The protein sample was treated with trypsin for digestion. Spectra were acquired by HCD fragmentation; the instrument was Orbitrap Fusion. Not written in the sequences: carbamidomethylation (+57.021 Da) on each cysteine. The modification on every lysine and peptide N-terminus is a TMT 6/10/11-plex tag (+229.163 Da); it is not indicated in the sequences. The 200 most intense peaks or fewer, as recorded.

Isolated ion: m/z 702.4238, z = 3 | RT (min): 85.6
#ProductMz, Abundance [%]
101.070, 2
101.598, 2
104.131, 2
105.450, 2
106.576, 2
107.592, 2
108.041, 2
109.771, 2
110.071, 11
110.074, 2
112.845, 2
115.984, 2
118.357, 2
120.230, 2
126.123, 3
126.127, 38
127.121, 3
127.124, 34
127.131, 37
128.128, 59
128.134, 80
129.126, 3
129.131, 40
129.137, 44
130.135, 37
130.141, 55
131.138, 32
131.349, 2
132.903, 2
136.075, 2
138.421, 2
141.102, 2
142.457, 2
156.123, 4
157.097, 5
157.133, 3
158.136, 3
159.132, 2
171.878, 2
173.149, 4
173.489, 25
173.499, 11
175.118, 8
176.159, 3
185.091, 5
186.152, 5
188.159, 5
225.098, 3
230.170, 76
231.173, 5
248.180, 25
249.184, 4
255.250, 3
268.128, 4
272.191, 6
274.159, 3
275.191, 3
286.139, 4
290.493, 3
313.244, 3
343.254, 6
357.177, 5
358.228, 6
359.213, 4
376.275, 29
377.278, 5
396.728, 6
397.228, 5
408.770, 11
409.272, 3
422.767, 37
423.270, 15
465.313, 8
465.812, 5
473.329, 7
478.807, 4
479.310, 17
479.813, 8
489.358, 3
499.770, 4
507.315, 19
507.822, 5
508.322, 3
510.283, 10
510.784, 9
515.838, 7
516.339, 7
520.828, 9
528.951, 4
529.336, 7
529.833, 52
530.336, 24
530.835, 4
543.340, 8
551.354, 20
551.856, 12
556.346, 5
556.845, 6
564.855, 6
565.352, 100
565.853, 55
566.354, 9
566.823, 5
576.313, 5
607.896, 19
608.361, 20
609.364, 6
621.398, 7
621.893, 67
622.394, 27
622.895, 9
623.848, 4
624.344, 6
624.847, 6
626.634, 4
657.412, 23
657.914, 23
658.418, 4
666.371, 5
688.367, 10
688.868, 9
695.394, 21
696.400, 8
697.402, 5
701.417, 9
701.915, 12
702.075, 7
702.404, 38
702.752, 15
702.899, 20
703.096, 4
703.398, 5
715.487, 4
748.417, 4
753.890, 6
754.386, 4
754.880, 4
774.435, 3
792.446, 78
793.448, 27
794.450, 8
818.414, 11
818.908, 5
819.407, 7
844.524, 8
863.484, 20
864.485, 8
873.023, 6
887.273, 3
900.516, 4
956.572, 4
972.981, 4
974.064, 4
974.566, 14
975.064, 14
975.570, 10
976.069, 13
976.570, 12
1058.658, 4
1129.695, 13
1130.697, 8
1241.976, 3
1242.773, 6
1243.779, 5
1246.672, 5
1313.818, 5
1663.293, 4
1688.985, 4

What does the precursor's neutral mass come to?
Take the m/z, subtract 1.00728, multiply what remains by 3, and you get 2104.250 Da.

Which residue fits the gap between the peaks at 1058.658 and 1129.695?
Between the peaks lies a gap of 71.037, matching alanine (A), for which the residue mass is 71.037.

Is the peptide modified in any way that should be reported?
Nope.

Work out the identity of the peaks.
376.275 [y1]; 507.315 [y2]; 608.361 [y3]; 695.394 [y4]; 792.446 [y5]; 396.728 [y5(2+)]; 863.484 [y6]; 358.228 [b1]; 715.487 [b2]; 844.524 [b3]; 422.767 [b3(2+)]; 479.310 [b4(2+)]; 1058.658 [b5]; 529.833 [b5(2+)]; 1129.695 [b6]; 565.352 [b6(2+)]; 1242.773 [b7]; 621.893 [b7(2+)]; 1313.818 [b8]; 657.412 [b8(2+)]; 774.435 [y5-H2O]; 520.828 [b5-H2O(2+)]; 556.346 [b6-H2O(2+)]; 157.097 [PS-CO internal]; 185.091 [PS internal]; 268.128 [PST-H2O internal]; 286.139 [PST internal]; 357.177 [APST internal]; 101.070 [Imm-Q]; 230.170 [whole tag]; 126.123 [tag reporter]; 126.127 [tag reporter]; 127.121 [tag reporter]; 127.124 [tag reporter]; 127.131 [tag reporter]; 128.128 [tag reporter]; 128.134 [tag reporter]; 129.126 [tag reporter]; 129.131 [tag reporter]; 129.137 [tag reporter]; 130.135 [tag reporter]; 130.141 [tag reporter]; 131.138 [tag reporter]; 231.173 [whole tag iso1]; 377.278 [y1 iso1]; 397.228 [y5(2+) iso1]; 423.270 [b3(2+) iso1]; 479.813 [b4(2+) iso1]; 508.322 [y2 iso1]; 530.336 [b5(2+) iso1]; 530.835 [b5(2+) iso2]; 556.845 [b6-H2O(2+) iso1]; 565.853 [b6(2+) iso1]; 566.354 [b6(2+) iso2]; 609.364 [y3 iso1]; 622.394 [b7(2+) iso1]; 622.895 [b7(2+) iso2]; 657.914 [b8(2+) iso1]; 658.418 [b8(2+) iso2]; 696.400 [y4 iso1]; 697.402 [y4 iso2]; 793.448 [y5 iso1]; 794.450 [y5 iso2]; 864.485 [y6 iso1]; 1130.697 [b6 iso1]; 1243.779 [b7 iso1]

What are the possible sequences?
QKEITALAPSTMK
Est. probability: 99%